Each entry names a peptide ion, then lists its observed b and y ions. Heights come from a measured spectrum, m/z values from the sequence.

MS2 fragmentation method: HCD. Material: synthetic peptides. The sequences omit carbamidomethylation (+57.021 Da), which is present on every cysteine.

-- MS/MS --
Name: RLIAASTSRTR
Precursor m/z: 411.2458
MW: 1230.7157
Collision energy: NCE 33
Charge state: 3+
         m/z    intensity        label
======================================
      175.12           50           y1
      216.64            4         y3²⁺
      260.15            6         y4²⁺
      270.19           17           b2
      276.17           22           y2
      310.68            8         y5²⁺
      354.19            7         y6²⁺
      383.28           40           b3
      389.71            9         y7²⁺
      425.23           30         y8²⁺
      454.31           86           b4
      478.79            9         b9²⁺
      481.77           59         y9²⁺
      519.30            6           y4
      525.35           59           b5
      529.31           12        b10²⁺
      538.31          100        y10²⁺
      612.38           21           b6
      707.38           10           y6
      713.43            4           b7
      778.42            7           y7
      849.45           11           y8

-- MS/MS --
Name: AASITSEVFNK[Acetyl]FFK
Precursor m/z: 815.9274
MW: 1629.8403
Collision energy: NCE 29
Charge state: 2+
         m/z    intensity        label
======================================
      143.08            6           b2
      147.11            6           y1
      230.11           38           b3
      294.18           18           y2
      343.20            5           b4
      441.25           18           y3
      444.25           11           b5
      611.36           14           y4
      660.32            4           b7
      725.40           29           y5
      872.47           54           y6
      971.53           40           y7
     1100.58           27           y8
     1187.61           64           y9
     1288.66          100          y10

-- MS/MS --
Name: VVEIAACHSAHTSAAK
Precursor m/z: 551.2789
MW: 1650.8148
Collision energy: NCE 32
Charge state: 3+
         m/z    intensity        label
======================================
      147.11           15           y1
      199.14           66           b2
      218.15           11           y2
      289.19            8           y3
      328.19           23           b3
      376.22            8           y4
      441.27            1           b4
      455.23           11         y9²⁺
      477.27            9           y5
      535.25           16        y10²⁺
      570.76           29        y11²⁺
      588.28            1        b11²⁺
      606.28           71        y12²⁺
      614.33            9           y6
      662.82           51        y13²⁺
      685.36            7           y7
      727.35          100        y14²⁺
      753.36            1        b15²⁺
      772.39           21           y8
      776.88           24        y15²⁺
      909.45           18           y9
     1069.48           10          y10
     1140.52            6          y11
     1211.56            7          y12

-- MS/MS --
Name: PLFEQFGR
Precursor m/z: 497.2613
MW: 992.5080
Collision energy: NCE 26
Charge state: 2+
         m/z    intensity        label
======================================
      175.12            1           y1
      211.14           35           b2
      232.14            2           y2
      358.21            6           b3
      379.21            5           y3
      392.19            2         y6²⁺
      448.73            2         y7²⁺
      487.26            4           b4
      507.27           11           y4
      615.31            1           b5
      636.31           22           y5
      783.38          100           y6
      896.46           29           y7

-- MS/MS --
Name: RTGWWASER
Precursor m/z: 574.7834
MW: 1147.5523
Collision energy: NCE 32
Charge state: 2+
         m/z    intensity        label
======================================
      175.12          100           y1
      258.16            3           b2
      304.16            5           y2
      315.18            2           b3
      344.17            3         b5²⁺
      379.69            1         b6²⁺
      391.19            5           y3
      423.21            1         b7²⁺
      446.21            1         y7²⁺
      462.23           13           y4
      501.26           13           b4
      648.31           16           y5
      687.34           23           b5
      758.37           30           b6
      834.39            6           y6
      845.41           19           b7
      891.41           26           y7
      974.45           50           b8
      992.46           50           y8

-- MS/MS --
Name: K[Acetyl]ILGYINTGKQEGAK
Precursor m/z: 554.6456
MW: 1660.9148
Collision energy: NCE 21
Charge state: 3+
         m/z    intensity        label
======================================
      284.20           15           b2
      397.28            3           b3
      466.74            1         y9²⁺
      523.29            2        y10²⁺
      604.82            3        y11²⁺
      617.37            1           b5
      633.33           25        y12²⁺
      689.87          100        y13²⁺
      717.39            1           y7
      746.41            7        y14²⁺
      932.48            1           y9

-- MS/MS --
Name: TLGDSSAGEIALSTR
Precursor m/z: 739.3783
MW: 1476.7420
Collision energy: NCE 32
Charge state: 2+
         m/z    intensity        label
======================================
      175.12            7           y1
      215.14           35           b2
      272.16            8           b3
      276.17            5           y2
      363.20           21           y3
      387.19            9           b4
      474.22            3           b5
      476.28           11           y4
      547.32           27           y5
      660.40           24           y6
      789.45           11           y7
      846.47           71           y8
      917.51           41           y9
     1004.54           38          y10
     1091.57           47          y11
     1206.60           18          y12
     1263.62          100          y13

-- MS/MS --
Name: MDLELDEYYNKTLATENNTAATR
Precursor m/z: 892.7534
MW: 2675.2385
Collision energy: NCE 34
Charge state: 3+
         m/z    intensity        label
======================================
      175.12           23           y1
      247.07          100           b2
      276.17           10           y2
      347.20           16           y3
      360.16           46           b3
      418.24           22           y4
      489.20           24           b4
      519.29           19           y5
      633.33           20           y6
      695.87            4        y13²⁺
      717.31            3           b6
      747.37           49           y7
      752.89            2        y14²⁺
      834.42            5        y15²⁺
      846.35            4           b7
      876.42           34           y8
      915.95            3        y16²⁺
      965.44            2        b16²⁺
      977.46           65           y9
      980.47            4        y17²⁺
     1037.99            3        y18²⁺
     1048.50           83          y10
     1159.05            2        y20²⁺
     1161.59           48          y11
     1251.57            2        b22²⁺
     1262.63           47          y12
     1390.73           12          y13
     1504.77           11          y14
     1667.83            2          y15

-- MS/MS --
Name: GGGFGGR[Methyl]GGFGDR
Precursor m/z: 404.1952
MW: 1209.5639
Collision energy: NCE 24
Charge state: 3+
         m/z    intensity        label
======================================
      115.05            6           b2
      172.07            3           b3
      175.12            3           y1
      319.14            1           b4
      347.17           12           y3
      418.21            8         y8²⁺
      446.72          100         y9²⁺
      520.26           22        y10²⁺
      548.77           35        y11²⁺
      577.28            1        y12²⁺

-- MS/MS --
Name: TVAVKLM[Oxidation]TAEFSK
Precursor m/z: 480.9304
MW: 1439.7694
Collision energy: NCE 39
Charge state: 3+
         m/z    intensity        label
======================================
      147.11           81           y1
      201.12           92           b2
      234.14          100           y2
      272.16            9           b3
      371.23            3           b4
      381.21           75           y3
      415.19            6         y7²⁺
      471.73            1         y8²⁺
      510.26           27           y4
      535.78           66         y9²⁺
      581.29           26           y5
      585.32            9        y10²⁺
      620.83           14        y11²⁺
      670.37            1        y12²⁺
      682.34           38           y6
      829.38           28           y7
      942.46           32           y8
     1070.56           12           y9

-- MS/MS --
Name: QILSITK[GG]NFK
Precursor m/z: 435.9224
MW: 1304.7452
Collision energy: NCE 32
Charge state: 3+
         m/z    intensity        label
======================================
      147.11           25           y1
      242.15           16           b2
      294.18           22           y2
      325.68            1         y4²⁺
      355.23            7           b3
      376.21           12         y5²⁺
      408.22           61           y3
      432.75            6         y6²⁺
      442.27           10           b4
      532.81            2         y8²⁺
      650.36           48           y4
      751.41          100           y5
      864.49           14           y6
      951.53           25           y7

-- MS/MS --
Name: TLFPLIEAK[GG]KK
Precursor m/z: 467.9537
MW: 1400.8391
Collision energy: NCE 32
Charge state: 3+
         m/z    intensity        label
======================================
      147.11            5           y1
      215.14           34           b2
      275.21            5           y2
      294.70            1         y4²⁺
      359.22            3         y5²⁺
      362.21            2           b3
      415.76            7         y6²⁺
      472.30           13         y7²⁺
      517.35            6           y3
      520.83          100         y8²⁺
      588.38           16           y4
      594.36           54         y9²⁺
      717.43           35           y5
      830.51           43           y6
      943.59           26           y7
     1040.65            6           y8

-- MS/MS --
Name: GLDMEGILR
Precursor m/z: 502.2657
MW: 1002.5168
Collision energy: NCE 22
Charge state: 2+
         m/z    intensity        label
======================================
      171.11           37           b2
      175.12            7           y1
      286.14           29           b3
      288.20           14           y2
      401.29            2           y3
      417.21            8         y7²⁺
      458.31           37           y4
      473.75            4         y8²⁺
      546.22           10           b5
      587.35           42           y5
      716.33            3           b7
      718.39           23           y6
      833.42          100           y7

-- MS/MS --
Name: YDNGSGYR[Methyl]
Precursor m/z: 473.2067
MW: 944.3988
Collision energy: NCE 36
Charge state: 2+
         m/z    intensity        label
======================================
      189.13           53           y1
      279.10           25           b2
      352.20            8           y2
      409.22           34           y3
      496.25           23           y4
      553.27           53           y5
      667.32          100           y6
      782.34           74           y7